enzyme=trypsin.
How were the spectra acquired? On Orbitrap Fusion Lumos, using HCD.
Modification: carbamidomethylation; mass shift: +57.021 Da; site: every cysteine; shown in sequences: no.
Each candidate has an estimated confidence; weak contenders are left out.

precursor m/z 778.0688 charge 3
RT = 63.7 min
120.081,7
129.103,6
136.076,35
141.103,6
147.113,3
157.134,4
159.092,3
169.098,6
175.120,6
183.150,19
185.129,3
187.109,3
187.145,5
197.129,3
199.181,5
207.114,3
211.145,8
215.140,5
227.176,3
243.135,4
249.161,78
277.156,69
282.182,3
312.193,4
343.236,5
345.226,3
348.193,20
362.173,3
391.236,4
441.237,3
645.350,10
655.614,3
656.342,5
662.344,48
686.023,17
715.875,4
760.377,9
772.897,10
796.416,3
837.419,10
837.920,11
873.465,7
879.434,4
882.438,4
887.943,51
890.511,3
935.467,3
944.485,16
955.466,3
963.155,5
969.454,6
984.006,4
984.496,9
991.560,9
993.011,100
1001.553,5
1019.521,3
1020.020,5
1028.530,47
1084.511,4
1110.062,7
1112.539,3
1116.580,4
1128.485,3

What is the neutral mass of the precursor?
2331.185 Da, found by subtracting 1.00728 from the m/z and multiplying the difference by 3.

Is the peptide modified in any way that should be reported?
Negative.

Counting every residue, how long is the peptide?
21 residues long.

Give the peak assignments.
175.120: y1 +R, 345.226: y3 +GL, 645.350: y5 +NW, 760.377: y6 +D, 873.465: y7 +I, 1001.553: y8 +K, 1116.580: y9 +D, 715.875: y13^2, 772.897: y14^2 +N, 837.419: y15^2 +E, 887.943: y16^2 +T, 944.485: y17^2 +I, 993.011: y18^2 +P, 662.344: y18^3, 1028.530: y19^2 +A, 686.023: y19^3, 1110.062: y20^2 +Y, 277.156: b2 +LY, 348.193: b3 +A, 879.434: y16-NH3^2, 984.006: y18-H2O^2, 984.496: y18-NH3^2, 1019.521: y19-H2O^2, 1020.020: y19-NH3^2, 249.161: a2, 141.103: int AP-CO, 169.098: int AP, 183.150: int PI-CO, 187.145: int IT-CO, 197.129: int IT-H2O, 211.145: int PI, 215.140: int IT, 282.182: int API, 312.193: int PIT, 441.237: int PITE, 136.076: imm(Y), 159.092: imm(W), 837.920: y15^2+i

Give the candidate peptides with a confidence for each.
LYAPITENGGSIDKIDNWGLR (99%)